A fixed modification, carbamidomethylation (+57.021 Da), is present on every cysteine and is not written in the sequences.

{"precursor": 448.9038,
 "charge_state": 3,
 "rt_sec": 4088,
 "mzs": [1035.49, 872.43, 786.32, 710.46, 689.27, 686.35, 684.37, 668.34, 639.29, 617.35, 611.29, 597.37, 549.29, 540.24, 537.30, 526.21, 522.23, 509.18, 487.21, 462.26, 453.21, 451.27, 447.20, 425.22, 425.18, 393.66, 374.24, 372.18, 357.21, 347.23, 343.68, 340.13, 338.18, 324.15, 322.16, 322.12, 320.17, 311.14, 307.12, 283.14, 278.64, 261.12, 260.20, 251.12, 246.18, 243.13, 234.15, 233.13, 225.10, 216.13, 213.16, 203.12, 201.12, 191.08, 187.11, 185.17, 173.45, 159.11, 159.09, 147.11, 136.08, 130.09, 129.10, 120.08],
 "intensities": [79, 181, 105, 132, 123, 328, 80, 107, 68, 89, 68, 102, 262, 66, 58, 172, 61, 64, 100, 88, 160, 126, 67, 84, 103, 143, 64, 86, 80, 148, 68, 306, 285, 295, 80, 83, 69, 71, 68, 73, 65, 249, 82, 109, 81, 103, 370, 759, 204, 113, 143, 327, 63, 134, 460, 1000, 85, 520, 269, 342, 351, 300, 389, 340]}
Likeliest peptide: VLPYWHSDISK
Probability: 99%
Runners-up: none close
PTMs: none
Molecular formula: C64H93N15O17
Monoisotopic mass: 1343.6874 Da
Precursor error: +1.6 ppm
Explained intensity: 47%
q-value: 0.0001
From protein: 2,3-bisphosphoglycerate-dependent phosphoglycerate mutase (gpmA, Q8RFG9)
Organism: Fusobacterium nucleatum
Residues whose order the peaks leave open: V1-L2
Fragment assignments:
129.10	y1-H2O
130.09	y1-NH3
136.08	immonium Y
147.11	y1
159.09	immonium W
185.17	a2
213.16	b2
216.13	y2-H2O
234.15	y2
322.12	internal HSD-H2O
340.13	internal HSD
343.68	y6^2+
347.23	y3
447.20	internal PYW
453.21	internal HSDI
462.26	y4
487.21	internal YWH
526.21	internal WHSD
549.29	y5
668.34	y6-H2O
686.35	y6
786.32	internal PYWHSD
872.43	y7
1035.49	y8

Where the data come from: The sample comes from Fusobacterium nucleatum subsp. nucleatum ATCC 23726. Sample details: strain: ATCC 23726; material: cells; genome: NZ_CP028109.1. Digestion was done with trypsin. Instrument: Orbitrap Fusion, HCD.